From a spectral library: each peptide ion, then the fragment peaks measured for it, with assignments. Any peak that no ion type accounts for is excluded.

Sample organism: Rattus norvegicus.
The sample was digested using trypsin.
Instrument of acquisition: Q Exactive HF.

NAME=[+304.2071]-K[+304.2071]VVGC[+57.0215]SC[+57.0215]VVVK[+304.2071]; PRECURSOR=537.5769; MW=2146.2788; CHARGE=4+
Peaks
mz:171.149 ab:9 [internal-VV-CO]
mz:199.144 ab:4 [internal-VV]
mz:218.059 ab:2 [internal-GC[+57.0215]]
mz:305.214 ab:4 [cleaved tag]
mz:451.320 ab:74 [y1]
mz:550.388 ab:92 [y2]
mz:649.456 ab:41 [y3]
mz:737.516 ab:9 [b1]
mz:748.525 ab:7 [y4]
mz:836.584 ab:44 [b2]
mz:907.657 ab:5 [a3]
mz:935.652 ab:63 [b3]
mz:992.674 ab:58 [b4]
mz:1124.710 ab:16 [a5]
mz:1152.704 ab:46 [b5]
mz:1211.742 ab:13 [a6]
mz:1221.725 ab:28 [b6-H2O]
mz:1239.736 ab:47 [b6]
mz:1371.772 ab:65 [a7]
mz:1381.756 ab:16 [b7-H2O]
mz:1399.767 ab:100 [b7]
mz:1470.841 ab:16 [a8]
mz:1498.835 ab:32 [b8]
mz:1597.903 ab:5 [b9]
END
Conf.: firm